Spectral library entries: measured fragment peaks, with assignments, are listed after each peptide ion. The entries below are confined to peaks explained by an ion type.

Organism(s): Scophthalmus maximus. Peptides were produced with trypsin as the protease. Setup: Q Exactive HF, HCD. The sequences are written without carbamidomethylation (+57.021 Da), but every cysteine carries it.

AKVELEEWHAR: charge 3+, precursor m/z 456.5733
110.071 304 Imm-H
159.092 491 Imm-W
175.119 348 y1
183.113 142 b2-NH3
192.112 233 y3++
200.139 747 b2
201.123 512 int. VE-CO
215.139 453 int. EL-CO
225.124 83 int. EL-H2O
229.118 919 int. VE
243.135 198 int. EL
246.155 519 y2
259.095 77 int. EE
276.639 182 y4-NH3++
281.196 115 b3-H2O
285.150 381 y4++
299.209 195 b3
340.668 139 y5-H2O++
342.204 183 int. VEL
349.671 118 y5++
354.166 84 int. ELE-H2O
372.177 93 int. ELE
383.215 838 y3
405.190 154 y6-H2O++
414.195 226 y6++
432.895 482 y10+++
450.901 105 p-NH3+++
470.736 701 y7++
526.251 543 y8-H2O++
535.254 580 y8++
569.293 712 y4
575.795 91 y9-H2O++
584.791 738 y9++
670.378 87 b6
698.337 812 y5
799.420 102 b7
827.377 999 y6
940.464 942 y7
1069.500 307 y8
Estimated probability: 0.99

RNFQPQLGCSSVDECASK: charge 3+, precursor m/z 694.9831
129.102 380 y1-H2O
133.043 119 Imm-C(cam)
147.113 231 y1
226.119 274 int. QP
234.147 84 y2
386.198 99 b6++
418.217 85 b3
442.737 107 b7++
465.214 91 y4
546.278 999 b4
594.248 169 y5
709.278 222 y6
769.340 189 y14++
771.391 474 b6
808.354 211 y7
884.471 130 b7
895.386 257 y8
941.490 178 b8
982.418 342 y9
1142.451 178 y10
1199.471 372 y11
1312.550 136 y12
Estimated probability: 0.99

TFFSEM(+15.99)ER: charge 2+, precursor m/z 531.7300
120.081 267 Imm-F
175.119 56 y1
207.113 16 int. FS-CO
221.129 999 a2
235.109 14 int. FS
249.123 233 b2
267.150 44 int. FF-CO
295.144 13 int. FF
304.162 14 y2
387.200 12 y3-CH4SO
396.191 11 b3
398.670 14 y6-H2O++
407.674 44 y6++
451.199 31 y3
516.240 24 y4-CH4SO
580.240 60 y4
603.273 136 y5-CH4SO
649.265 18 y5-H2O
667.271 349 y5
750.342 422 y6-CH4SO
796.329 28 y6-H2O
814.340 619 y6
897.408 18 y7-CH4SO
961.407 24 y7
Estimated probability: 0.99

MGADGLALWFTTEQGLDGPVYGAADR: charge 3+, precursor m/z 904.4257
120.081 265 Imm-F
136.076 169 Imm-Y
159.091 99 Imm-W
169.134 117 int. PV-CO
175.119 235 y1
197.129 76 int. PV
229.118 81 int. LD
361.184 113 y3
375.134 83 b4
414.199 127 int. QGLD
424.717 200 y8++
453.224 76 y9++
489.242 506 y5
545.240 118 b6
616.277 182 b7
652.304 653 y6
701.363 95 a8
711.348 102 b8-H2O
729.357 294 b8
751.368 101 y7
848.427 553 y8
887.441 140 y9-H2O
897.426 74 b9-H2O
915.439 244 b9
1020.475 999 y10
1062.509 158 b10
1133.559 173 y11
1145.542 80 b11-H2O
1172.577 77 y12-H2O
1190.582 477 y12
1301.619 103 y13-NH3
1318.636 159 y13
Estimated probability: 0.90